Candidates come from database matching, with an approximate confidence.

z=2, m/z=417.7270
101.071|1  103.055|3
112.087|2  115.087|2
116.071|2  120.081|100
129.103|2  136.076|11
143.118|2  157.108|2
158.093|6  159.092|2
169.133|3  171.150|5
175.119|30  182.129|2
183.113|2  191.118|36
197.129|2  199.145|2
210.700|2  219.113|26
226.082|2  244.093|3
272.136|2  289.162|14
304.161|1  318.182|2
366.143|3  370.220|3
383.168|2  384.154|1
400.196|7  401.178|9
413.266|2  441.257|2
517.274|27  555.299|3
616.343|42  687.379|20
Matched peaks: y1 = 175.119, y2 = 304.161, y4 = 517.274, y5 = 616.343, y6 = 687.379, b2 = 219.113, b3 = 318.182, y1-18 = 157.108, y1-17 = 158.093, y3-18 = 400.196, y3-17 = 401.178, a2 = 191.118, int. VV-28 = 171.150, int. VV = 199.145, int. NE-18 = 226.082, int. NE = 244.093, imm. R-17 = 112.087, imm. F = 120.081
Sequence: FAVVNER
Confidence in the match: 99%
Modified residues: none
Intensity explained: 82%
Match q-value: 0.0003
Observed mass: 833.439 Da

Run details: The sample was obtained from Bacillus subtilis subsp. subtilis str. 168. The sample: strain: 168. Proteins were cut into peptides with trypsin. Acquired on Q Exactive.